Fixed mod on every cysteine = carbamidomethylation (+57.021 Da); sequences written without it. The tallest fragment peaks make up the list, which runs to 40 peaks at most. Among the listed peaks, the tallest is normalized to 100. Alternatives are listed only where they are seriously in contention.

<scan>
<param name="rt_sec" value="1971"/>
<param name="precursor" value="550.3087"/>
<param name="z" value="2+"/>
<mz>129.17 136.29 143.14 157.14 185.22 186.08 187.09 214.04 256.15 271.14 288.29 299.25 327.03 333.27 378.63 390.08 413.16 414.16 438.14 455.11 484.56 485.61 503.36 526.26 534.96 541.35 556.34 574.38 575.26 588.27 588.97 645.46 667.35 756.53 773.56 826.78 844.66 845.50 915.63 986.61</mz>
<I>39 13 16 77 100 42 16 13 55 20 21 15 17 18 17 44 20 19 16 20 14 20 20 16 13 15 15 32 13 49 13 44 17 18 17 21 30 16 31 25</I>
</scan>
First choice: LAAAQAALGKDA (99%)
Mods: none
Intensity explained: 52%
Precursor neutral mass: 1098.603 Da
Order not shown by the fragments: L8-G9, K10-A12
Interpreted peaks: 157.14 = a2; 185.22 = b2; 256.15 = b3; 299.25 = a4; 333.27 = y3; 503.36 = y5; 526.26 = b6; 541.35 = precursor-18^2+; 574.38 = y6; 575.26 = y6 iso1; 645.46 = y7; 756.53 = y8-17; 773.56 = y8; 844.66 = y9; 845.50 = y9 iso1; 915.63 = y10; 986.61 = y11

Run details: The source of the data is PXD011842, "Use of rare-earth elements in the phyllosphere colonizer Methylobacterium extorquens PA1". Biological source: Methylorubrum extorquens PA1. Sample conditions: strain: PA1; material: bacterial cells. Protease for the digest: trypsin. How were the spectra acquired? On Orbitrap Fusion, using HCD. Expect fragment mass errors of up to 0.5 m/z.